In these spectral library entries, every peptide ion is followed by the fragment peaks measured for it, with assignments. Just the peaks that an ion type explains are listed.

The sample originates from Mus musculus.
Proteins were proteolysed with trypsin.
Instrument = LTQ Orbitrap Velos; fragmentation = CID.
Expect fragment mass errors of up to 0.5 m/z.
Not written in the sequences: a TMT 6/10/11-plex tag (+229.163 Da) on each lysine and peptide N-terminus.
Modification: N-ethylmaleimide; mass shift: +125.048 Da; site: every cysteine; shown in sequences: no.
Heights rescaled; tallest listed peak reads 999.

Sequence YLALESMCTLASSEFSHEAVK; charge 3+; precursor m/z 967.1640
376.22	331	y1
475.42	228	y2
506.29	136	b2
546.39	539	y3
577.39	335	b3
675.50	658	y10++ or y4
690.38	145	b4
711.13	131	y11++
775.98	149	b11++
812.40	379	y5
819.39	399	b5 or b12++
888.52	225	b6-H2O
889.45	132	b6-H2O isotope
899.47	462	y6
900.45	291	y6 isotope
906.54	247	b6
932.13	340	y14++
1019.49	126	b7-H2O
1037.59	244	b7
1041.13	171	y16++
1046.53	344	y7
1047.57	173	y7 isotope
1105.87	153	y17++
1162.45	208	y18++
1177.86	872	b18++
1197.57	214	y19++
1213.21	574	b19++
1262.83	999	b20++
1348.53	140	b9-H2O
1349.64	301	y10
1350.58	303	y10 isotope
1366.54	201	b9
1367.54	171	b9 isotope
1420.57	251	y11
1421.60	188	y11 isotope
1550.76	159	b11
Confidence: near certain, 99%

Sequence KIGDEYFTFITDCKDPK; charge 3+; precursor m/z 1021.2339
473.30	225	y2
474.27	44	y2 isotope
587.50	95	b1 or y5++
771.46	21	b9-H2O++
780.57	25	b9++
872.53	51	b4
873.59	22	b4 isotope
1095.71	29	y13++
1237.79	31	b14++
1286.01	30	b15-H2O++
1295.25	999	b15++
1389.68	26	y7
1888.90	48	b12
1889.79	18	b12 isotope
Confidence: near certain, 99%

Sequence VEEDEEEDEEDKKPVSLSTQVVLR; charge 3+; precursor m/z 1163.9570
587.47	77	b3
702.33	150	b4
802.58	60	y7
957.34	999	y13++
968.22	62	b12++
1002.57	52	y9
1014.72	140	y14++
1144.00	310	y16++
1146.95	120	b13++
1198.63	102	y11
1204.47	211	b8
1205.40	90	b8 isotope
1394.95	183	y20++
1517.25	84	y22++
1577.49	228	b11
1581.65	93	y23++
1658.79	291	b23++
Confidence: near certain, 99%

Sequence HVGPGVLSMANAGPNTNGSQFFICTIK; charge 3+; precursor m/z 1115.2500
376.28	316	y1
590.02	311	b10++
646.77	386	b11++
776.39	309	b6
818.49	877	y4
931.46	435	y5
962.49	706	y14++
990.81	559	y15++
1051.50	317	b20-NH3++ or b20-H2O++
1060.11	776	b20++
1078.59	943	y6
1079.62	291	y6 isotope
1083.55	508	y17++
1133.54	359	b21++
1225.53	907	y7
1227.79	476	y20++
1263.46	441	b23++
1363.70	999	b12
1364.69	441	b12 isotope
1420.66	662	b13
1484.64	521	b26++
1497.69	602	y10
Confidence: near certain, 99%